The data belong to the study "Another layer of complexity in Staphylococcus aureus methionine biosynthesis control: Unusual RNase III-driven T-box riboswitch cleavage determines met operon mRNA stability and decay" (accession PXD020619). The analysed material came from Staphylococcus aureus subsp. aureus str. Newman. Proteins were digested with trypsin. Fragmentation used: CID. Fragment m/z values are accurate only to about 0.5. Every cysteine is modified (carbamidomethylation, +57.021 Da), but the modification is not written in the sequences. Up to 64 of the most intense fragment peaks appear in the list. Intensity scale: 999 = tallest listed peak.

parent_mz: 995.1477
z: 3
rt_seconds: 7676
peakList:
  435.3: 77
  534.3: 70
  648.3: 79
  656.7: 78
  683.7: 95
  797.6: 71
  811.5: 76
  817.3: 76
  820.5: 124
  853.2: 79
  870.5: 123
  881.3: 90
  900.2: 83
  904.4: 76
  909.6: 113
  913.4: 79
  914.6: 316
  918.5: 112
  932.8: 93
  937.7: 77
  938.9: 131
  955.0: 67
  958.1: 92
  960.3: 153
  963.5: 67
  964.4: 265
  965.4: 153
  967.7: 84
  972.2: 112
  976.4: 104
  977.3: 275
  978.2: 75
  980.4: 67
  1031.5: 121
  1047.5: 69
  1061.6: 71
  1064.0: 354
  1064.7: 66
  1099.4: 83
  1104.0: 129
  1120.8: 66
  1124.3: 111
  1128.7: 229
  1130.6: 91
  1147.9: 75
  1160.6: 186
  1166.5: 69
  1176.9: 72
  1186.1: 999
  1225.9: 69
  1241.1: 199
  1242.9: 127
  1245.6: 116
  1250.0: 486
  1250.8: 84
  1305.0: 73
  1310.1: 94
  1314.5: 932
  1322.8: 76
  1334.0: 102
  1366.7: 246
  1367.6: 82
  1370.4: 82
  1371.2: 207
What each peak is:
918.5  y7
1031.5  y8
1160.6  y9
820.5  y13++
913.4  y15++
964.4  y16++
1064.0  y18++
1128.7  y19++
1186.1  y20++
1250.0  y21++
1314.5  y22++
1371.2  y23++
914.6  y23+++
1245.6  b11
977.3  b17++
1366.7  b23++
811.5  y13-H2O++
955.0  y16-H2O++
1130.6  a10
Rank 1: ELIEQDESITSVLTK[Label:13C(6)15N(2)]EELDECFDPK[Label:13C(6)15N(2)] - near certain, 99%
Mods: a heavy SILAC label on K15 and a heavy SILAC label on K25
Chemical formula: C115[13C]12H203N25[15N]4O50S
Calculated mass: 2982.4238 Da
Share of listed intensity explained: 56%
Cleavages seen: 14 of 24
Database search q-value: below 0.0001
Source protein: Adenylosuccinate lyase (purB, Q99SX9)
Measured neutral mass: 2982.421 Da
Residues the ladder does not order: E1-L2, S8-I9, L13-E16, D19-D23, P24-K25